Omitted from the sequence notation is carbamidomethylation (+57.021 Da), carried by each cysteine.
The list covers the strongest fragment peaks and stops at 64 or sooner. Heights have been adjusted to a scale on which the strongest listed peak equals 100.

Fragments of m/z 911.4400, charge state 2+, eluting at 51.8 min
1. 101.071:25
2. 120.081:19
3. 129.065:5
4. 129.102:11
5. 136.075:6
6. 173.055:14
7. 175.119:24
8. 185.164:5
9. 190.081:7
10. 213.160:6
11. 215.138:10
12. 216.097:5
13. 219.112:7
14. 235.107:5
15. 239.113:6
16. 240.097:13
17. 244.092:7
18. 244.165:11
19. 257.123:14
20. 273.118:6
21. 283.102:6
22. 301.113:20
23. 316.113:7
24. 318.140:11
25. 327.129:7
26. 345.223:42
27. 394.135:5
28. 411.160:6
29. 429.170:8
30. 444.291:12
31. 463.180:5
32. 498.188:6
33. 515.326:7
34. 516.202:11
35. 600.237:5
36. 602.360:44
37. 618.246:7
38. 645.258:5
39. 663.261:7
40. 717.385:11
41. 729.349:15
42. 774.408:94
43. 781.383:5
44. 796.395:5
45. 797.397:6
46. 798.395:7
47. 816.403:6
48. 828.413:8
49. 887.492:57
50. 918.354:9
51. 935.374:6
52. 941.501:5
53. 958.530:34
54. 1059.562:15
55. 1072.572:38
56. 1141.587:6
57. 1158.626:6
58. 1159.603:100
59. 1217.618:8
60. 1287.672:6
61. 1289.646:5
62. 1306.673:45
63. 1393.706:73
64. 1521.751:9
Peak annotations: 175.119 y1 +R | 345.223 y3 +GI | 444.291 y4 +V | 515.326 y5 +A | 602.360 y6 +S | 717.385 y7 +D | 774.408 y8 +G | 887.492 y9 +L | 958.530 y10 +A | 1072.572 y11 +N | 1159.603 y12 +S | 1306.673 y13 +F | 1393.706 y14 +S | 1521.751 y15 +Q | 173.055 b2 +GD | 301.113 b3 +Q | 429.170 b4 +Q | 516.202 b5 +S | 935.374 b9 | 941.501 y10-NH3 | 1141.587 y12-H2O | 1289.646 y13-NH3 | 816.403 y16-H2O++ | 283.102 b3-H2O | 411.160 b4-H2O | 498.188 b5-H2O | 645.258 b6-H2O | 918.354 b9-NH3 | 273.118 a3 | 216.097 internal QS | 235.107 internal SF | 244.092 internal DQ | 257.123 internal QQ | 101.071 Q immonium | 120.081 F immonium
Likeliest peptide: GDQQSFSNALGDSAVGIR
ID confidence: 99%
Monoisotopic mass: 1820.8653 Da | Precursor mass error: +0.1 ppm | Share of listed intensity explained: 78% | Bonds covered: 15 of 17 | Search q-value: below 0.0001 | Protein: Ras GTPase-activating-like protein IQGAP1 isoform X1 (LOC116297454, A0A6P8IA18) | Protein positions: 655-672 | Precursor neutral mass: 1820.865 Da

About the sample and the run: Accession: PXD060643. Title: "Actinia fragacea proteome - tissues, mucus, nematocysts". The sample is from Actinia fragacea. Conditions of this sample: material: nematocysts; extract: SDT buffer protein extract, trypsin digest. The digesting enzyme was trypsin. Tandem mass spectra were obtained on Q Exactive HF.